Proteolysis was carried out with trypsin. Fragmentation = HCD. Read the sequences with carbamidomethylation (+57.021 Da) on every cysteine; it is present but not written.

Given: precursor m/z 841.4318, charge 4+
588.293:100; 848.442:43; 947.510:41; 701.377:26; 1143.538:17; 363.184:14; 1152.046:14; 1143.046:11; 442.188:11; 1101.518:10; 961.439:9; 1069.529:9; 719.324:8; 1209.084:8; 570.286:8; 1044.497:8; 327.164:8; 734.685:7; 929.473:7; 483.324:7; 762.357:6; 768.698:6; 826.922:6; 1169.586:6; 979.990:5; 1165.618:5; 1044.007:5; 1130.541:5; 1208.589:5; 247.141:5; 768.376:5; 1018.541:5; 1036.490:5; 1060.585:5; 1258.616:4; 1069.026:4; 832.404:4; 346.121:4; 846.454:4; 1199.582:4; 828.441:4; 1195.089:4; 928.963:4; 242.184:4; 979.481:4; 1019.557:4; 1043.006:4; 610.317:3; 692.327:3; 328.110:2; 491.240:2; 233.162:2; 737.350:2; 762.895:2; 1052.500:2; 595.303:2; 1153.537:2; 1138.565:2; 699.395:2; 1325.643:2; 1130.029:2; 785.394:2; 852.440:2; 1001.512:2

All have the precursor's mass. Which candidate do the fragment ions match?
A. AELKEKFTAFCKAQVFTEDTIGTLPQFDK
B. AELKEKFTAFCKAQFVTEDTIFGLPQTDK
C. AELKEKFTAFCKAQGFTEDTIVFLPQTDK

Answer: C

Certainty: 99%
Interpreted peaks:
m/z 363.18: y3 +TDK
m/z 491.24: y4 +Q
m/z 588.29: y5 +P
m/z 701.38: y6 +L
m/z 848.44: y7 +F
m/z 1060.59: y9 +IV
m/z 699.40: b6
m/z 846.45: b7 +F
m/z 947.51: b8 +T
m/z 1018.54: b9 +A
m/z 1165.62: b10 +F
m/z 1325.64: b11 +C
m/z 762.90: b13^2+ +KA
m/z 826.92: b14^2+ +Q
m/z 928.96: b16^2+ +GF
m/z 979.48: b17^2+ +T
m/z 1044.01: b18^2+ +E
m/z 1101.52: b19^2+ +D
m/z 734.69: b19^3+
m/z 1152.05: b20^2+ +T
m/z 768.38: b20^3+
m/z 1208.59: b21^2+ +I
m/z 570.29: y5-18
m/z 828.44: b7-18
m/z 1001.51: b9-17
m/z 1143.05: b20-18^2+
m/z 1143.54: b20-17^2+
m/z 1199.58: b21-18^2+
m/z 242.18: internal-LK
m/z 247.14: internal-VF
m/z 327.16: internal-PQT
m/z 328.11: internal-TED-18
m/z 346.12: internal-TED
m/z 442.19: internal-PQTD
m/z 979.99: b17^2+ isotope
m/z 1209.08: b21^2+ isotope